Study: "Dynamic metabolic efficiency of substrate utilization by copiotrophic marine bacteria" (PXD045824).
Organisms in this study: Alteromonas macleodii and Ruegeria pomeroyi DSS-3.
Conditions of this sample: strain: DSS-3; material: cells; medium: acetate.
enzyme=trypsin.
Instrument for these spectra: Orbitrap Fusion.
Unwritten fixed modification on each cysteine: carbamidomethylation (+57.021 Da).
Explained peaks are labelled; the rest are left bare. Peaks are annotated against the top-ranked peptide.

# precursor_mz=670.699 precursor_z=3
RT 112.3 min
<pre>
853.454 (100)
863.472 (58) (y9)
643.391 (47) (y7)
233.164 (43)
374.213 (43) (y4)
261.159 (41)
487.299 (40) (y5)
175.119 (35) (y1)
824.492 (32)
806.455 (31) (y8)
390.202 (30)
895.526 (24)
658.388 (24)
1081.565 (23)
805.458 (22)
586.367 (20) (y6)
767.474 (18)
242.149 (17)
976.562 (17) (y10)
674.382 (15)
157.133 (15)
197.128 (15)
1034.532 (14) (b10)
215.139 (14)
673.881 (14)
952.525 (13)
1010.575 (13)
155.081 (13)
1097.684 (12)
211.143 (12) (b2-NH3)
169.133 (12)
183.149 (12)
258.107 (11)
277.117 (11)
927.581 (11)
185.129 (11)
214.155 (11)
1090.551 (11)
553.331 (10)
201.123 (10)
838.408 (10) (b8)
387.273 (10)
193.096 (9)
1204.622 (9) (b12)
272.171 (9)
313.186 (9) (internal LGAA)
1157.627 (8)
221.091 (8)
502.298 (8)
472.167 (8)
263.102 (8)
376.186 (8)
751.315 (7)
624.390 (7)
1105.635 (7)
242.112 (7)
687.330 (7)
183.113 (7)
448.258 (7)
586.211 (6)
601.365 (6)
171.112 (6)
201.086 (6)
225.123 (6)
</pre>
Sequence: VKAGYDFGPVLGYGVLGAAR 90%
Formula: C94H144N24O25 | Explained intensity: 31% | Bonds covered: 9 of 19 | Protein's organism: Ruegeria pomeroyi | Measured neutral mass: 2009.075 Da | Residues whose order the peaks leave open: V1-G8, P9-V10, G17-A19
Apparently also in the isolation window: LQVEHPVTEGIFGVDLVR (3+), giving 242.149 -> b2, 387.273 -> y3, 502.298 -> y4, 601.365 -> y5, 658.388 -> y6, 805.458 -> y7, 1090.551 -> b10